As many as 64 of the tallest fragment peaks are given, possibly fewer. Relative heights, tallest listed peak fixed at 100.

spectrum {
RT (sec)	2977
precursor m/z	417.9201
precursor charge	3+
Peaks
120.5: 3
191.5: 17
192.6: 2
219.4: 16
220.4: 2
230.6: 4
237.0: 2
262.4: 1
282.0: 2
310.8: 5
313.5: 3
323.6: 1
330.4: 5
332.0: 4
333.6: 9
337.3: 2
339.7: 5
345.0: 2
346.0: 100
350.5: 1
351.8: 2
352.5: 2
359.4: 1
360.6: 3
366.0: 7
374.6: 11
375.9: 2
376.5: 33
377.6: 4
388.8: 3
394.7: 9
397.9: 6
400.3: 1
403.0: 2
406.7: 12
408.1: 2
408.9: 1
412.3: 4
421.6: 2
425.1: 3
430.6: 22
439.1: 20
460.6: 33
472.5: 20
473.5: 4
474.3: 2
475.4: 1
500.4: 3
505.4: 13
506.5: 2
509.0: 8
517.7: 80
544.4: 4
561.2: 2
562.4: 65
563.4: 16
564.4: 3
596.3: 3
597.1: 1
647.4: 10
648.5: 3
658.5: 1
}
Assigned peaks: 376.5 = y1, 505.4 = y2, 562.4 = y3, 460.6 = y4++, 517.7 = y5++, 394.7 = y6+++, 219.4 = b2, 346.0 = b4++, 374.6 = b5++, 439.1 = b6++, 191.5 = a2, 120.5 = immonium F, 377.6 = y1 M+1, 506.5 = y2 M+1, 563.4 = y3 M+1
Sequence: AFNK(tmt)GEK(tmt) [95%]
Modifications: a TMT 6/10/11-plex tag on K4 and a TMT 6/10/11-plex tag on K7; Elemental formula: C51[13C]8H96N12[15N]2O15; Monoisotopic mass: 1250.7389 Da; Precursor error: -0.3 ppm; Matched intensity: 69%; Cleavages seen: 6 of 6; Protein: Integrin beta-1 (Itgb1, P09055); Location: 651-657; Species: Mus musculus; Residues whose order the peaks leave open: none

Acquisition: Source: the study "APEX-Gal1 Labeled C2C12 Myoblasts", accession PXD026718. Sample organism: Mus musculus. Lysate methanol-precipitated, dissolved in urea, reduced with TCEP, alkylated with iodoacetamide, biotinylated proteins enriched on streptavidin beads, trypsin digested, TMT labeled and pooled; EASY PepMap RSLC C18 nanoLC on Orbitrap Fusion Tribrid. Conditions of this sample: strain: C2C12; material: myoblast cells; treatment: APEX-galectin-1 proximity labeling; extract: streptavidin enrichment of biotinylated proteins. The digest was prepared with trypsin. The spectra come from Orbitrap Fusion, and fragmentation was by CID. Expect fragment mass errors of up to 0.5 m/z.